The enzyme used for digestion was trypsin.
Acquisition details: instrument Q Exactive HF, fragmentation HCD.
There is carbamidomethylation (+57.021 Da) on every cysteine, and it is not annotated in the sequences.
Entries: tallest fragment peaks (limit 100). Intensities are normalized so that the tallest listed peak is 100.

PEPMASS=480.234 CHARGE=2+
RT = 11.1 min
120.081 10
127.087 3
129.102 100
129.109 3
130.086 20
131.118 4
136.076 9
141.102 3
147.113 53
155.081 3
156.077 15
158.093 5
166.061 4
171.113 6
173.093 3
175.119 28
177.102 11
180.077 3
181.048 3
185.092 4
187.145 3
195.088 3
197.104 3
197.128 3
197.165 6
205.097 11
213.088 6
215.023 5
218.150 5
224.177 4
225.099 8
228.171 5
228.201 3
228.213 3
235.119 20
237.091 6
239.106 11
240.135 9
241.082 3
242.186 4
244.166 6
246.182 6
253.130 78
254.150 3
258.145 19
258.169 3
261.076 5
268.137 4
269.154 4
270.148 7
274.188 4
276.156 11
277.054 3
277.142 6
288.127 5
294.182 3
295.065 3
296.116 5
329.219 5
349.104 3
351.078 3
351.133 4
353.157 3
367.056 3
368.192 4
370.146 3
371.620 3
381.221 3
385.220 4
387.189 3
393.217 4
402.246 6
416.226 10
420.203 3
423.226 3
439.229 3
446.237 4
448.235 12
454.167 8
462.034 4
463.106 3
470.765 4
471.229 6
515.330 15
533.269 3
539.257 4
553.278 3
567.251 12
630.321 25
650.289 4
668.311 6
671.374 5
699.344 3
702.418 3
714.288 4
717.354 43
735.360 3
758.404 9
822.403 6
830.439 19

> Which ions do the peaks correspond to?
- y1 +K, 147.11
- y2 +V, 246.18
- y3 +M(ox), 393.22
- y6 2+ +DNI, 368.19
- y7 +S, 822.40
- b2 +HS, 225.10
- b4 +DN, 454.17
- b5 +I, 567.25
- b6 +M(ox), 714.29
- y1-H2O, 129.10
- y1-NH3, 130.09
- y2-H2O, 228.17
- y3-CH4SO, 329.22
- y6-CH4SO, 671.37
- y6-H2O, 717.35
- y7-CH4SO, 758.40
- b6-CH4SO, 650.29
- a2, 197.10
- a5, 539.26
- parent-CH4SO 2+, 448.24
- parent-H2O 2+, 471.23

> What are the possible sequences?
#1 HSDNIM(ox)VK: 99%